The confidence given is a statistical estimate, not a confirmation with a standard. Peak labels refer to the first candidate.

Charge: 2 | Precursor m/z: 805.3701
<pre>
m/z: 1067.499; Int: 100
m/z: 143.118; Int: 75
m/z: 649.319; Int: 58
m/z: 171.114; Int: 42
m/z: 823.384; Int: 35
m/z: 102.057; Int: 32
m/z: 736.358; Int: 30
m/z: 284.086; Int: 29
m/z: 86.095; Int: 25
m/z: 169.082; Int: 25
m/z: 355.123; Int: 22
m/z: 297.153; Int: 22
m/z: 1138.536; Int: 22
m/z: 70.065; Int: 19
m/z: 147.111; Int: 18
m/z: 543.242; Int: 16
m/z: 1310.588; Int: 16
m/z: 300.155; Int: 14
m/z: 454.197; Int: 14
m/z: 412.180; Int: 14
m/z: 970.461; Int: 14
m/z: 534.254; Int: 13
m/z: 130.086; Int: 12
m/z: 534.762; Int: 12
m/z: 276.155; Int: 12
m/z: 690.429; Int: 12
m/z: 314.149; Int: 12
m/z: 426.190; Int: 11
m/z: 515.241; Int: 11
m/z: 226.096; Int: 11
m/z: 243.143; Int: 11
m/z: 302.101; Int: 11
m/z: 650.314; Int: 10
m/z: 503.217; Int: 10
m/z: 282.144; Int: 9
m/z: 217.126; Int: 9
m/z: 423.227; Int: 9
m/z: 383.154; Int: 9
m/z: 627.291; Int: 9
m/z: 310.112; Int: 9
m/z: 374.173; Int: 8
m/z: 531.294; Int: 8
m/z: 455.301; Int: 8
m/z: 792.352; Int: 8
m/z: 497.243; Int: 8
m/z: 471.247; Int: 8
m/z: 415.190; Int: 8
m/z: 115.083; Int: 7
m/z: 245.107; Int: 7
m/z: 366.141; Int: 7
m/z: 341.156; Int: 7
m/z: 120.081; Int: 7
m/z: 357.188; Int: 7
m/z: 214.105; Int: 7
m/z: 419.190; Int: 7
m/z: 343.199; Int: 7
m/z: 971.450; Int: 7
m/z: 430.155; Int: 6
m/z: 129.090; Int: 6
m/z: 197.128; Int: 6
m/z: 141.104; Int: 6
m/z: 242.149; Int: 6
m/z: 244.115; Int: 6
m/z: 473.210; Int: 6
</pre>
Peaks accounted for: 147.111 is y1, 276.155 is y2, 423.227 is y3, 649.319 is y5, 736.358 is y6, 823.384 is y7, 970.461 is y8, 1067.499 is y9, 534.254 is y9^2, 1138.536 is y10, 627.291 is y11^2, 1310.588 is y12, 171.114 is b2, 300.155 is b3, 357.188 is b4, 543.242 is b6, 130.086 is y1-17, 282.144 is b3-18, 454.197 is b5-18, 143.118 is a2, 515.241 is a6, 284.086 is int. EGD-18, 302.101 is int. EGD, 374.173 is int. PEF, 419.190 is int. PFSS, 503.217 is int. PEFE, 70.065 is imm(P), 86.095 is imm(L/I), 102.057 is imm(E), 120.081 is imm(F), 534.762 is y9^2 13C, 650.314 is y5 13C, 971.450 is y8 13C
Peptide candidates:
1. GLEGDAPFSSPEFEK [0.99]
Modified residues: none; Molecular formula: C72H104N16O26; Monoisotopic mass: 1608.7308 Da; Source protein: Uncharacterized protein LOC409179 (409179, A0A7M7R3E7); Residues: 96-110; Organism: Apis mellifera; Measured neutral mass: 1608.726 Da; Specificity: one end was not made by the enzyme; Order not shown by the fragments: G1-L2, P11-E12

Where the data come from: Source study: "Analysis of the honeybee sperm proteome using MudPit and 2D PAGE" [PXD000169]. The sample derives from Apis mellifera. The sample: material: sperm; time: adult male, 2-3 weeks after emergence; method: MudPIT, strong cation exchange then C18, Agilent QTOF. The protein sample was treated with trypsin for digestion.